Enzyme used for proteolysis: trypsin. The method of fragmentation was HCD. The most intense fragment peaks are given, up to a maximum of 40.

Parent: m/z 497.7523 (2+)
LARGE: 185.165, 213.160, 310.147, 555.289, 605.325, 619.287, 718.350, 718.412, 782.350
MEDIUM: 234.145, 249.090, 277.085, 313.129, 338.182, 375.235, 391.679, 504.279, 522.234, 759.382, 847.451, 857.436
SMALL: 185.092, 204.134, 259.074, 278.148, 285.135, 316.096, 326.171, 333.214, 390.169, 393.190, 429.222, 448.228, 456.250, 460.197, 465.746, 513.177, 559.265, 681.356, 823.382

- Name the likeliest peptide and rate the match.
  LVYPEM[Oxidation]AR
Assignment confidence: 90%

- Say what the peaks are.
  {"393.190": "y3", "522.234": "y4", "619.287": "y5", "310.147": "y5²⁺", "782.350": "y6", "391.679": "y6²⁺", "213.160": "b2", "555.289": "y5-CH4SO", "278.148": "y5-CH4SO²⁺", "718.350": "y6-CH4SO", "185.165": "a2"}

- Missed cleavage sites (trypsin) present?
  None.